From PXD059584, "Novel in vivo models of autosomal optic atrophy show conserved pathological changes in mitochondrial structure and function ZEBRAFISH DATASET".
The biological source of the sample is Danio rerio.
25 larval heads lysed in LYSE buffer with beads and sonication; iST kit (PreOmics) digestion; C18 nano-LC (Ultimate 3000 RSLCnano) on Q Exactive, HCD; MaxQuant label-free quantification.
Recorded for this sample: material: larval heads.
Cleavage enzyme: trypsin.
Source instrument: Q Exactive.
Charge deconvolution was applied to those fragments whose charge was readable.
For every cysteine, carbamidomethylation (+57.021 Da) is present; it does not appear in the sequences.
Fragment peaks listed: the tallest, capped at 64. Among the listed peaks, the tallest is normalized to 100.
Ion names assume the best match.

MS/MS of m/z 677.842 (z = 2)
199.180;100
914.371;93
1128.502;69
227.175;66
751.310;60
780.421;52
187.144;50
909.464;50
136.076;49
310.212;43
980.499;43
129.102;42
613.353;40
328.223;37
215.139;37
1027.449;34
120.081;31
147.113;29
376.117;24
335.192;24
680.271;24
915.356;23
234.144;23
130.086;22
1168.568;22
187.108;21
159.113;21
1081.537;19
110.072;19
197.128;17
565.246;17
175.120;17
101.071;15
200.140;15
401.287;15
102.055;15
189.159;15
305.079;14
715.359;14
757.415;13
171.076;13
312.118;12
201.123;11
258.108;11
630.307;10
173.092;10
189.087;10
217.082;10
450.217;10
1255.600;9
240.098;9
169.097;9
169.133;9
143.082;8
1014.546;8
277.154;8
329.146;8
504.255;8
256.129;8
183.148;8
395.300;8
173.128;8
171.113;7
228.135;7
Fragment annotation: y1-H2O 129.102, y1-NH3 130.086, imm Y 136.076, y1 147.113, int. TS-H2O 171.076, int. LT-CO 187.144, int. TS 189.087, int. LT-H2O 197.128, a2 199.180, int. LT 215.139, int. DT 217.082, b2 227.175, y2 234.144, int. LY 277.154, b3-H2O 310.212, b3 328.223, y3 335.192, y4 450.217, y5 565.246, y6 680.271, y7 751.310, y8 914.371, y9 1027.449, y10 1128.502
Proposed peptide: LLTLYADDDTSK
Confidence: 99%
Lower-ranked matches: n/a
Formula: C59H95N13O23
Calculated mass: 1353.6664 Da
Explained intensity: 57%
Bonds covered: 10 of 11
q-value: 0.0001
Protein's organism: Danio rerio
Stretches of unproven order: none